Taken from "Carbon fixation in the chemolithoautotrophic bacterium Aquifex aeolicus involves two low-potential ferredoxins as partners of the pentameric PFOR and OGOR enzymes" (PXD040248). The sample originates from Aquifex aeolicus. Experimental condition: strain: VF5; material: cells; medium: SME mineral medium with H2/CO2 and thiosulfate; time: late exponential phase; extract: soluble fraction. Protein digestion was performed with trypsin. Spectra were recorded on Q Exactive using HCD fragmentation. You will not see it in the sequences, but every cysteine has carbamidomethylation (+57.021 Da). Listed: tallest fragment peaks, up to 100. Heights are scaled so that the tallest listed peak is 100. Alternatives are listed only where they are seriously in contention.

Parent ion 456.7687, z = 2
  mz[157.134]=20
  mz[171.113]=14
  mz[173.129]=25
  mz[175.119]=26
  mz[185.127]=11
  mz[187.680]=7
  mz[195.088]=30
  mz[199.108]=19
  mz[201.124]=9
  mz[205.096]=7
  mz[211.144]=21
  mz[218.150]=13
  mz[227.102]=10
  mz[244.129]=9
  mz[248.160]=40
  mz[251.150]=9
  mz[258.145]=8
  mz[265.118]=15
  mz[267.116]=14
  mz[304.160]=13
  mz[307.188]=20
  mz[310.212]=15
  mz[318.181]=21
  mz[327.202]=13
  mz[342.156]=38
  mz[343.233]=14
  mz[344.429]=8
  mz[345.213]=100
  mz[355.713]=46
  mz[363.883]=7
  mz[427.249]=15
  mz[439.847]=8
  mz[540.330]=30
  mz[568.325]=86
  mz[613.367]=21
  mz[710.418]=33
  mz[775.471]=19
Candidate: HGFLIPTK, 98%
Calculated mass: 911.5229 Da | Precursor error: -0.0 ppm | Explained intensity: 46% | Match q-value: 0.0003 | From protein: Reverse gyrase 1 (rgy1, O67037) | Location: 1079-1086 | Species: Aquifex aeolicus | Neutral mass: 911.523 Da | Stretches of unproven order: T7-K8
Annotation: 345.21 y_3, 568.33 b_5, 248.16 y_2, 342.16 b_3, 540.33 a_5, 195.09 b_2, 318.18 internal GFL, 775.47 y_7, 327.20 y_3-H2O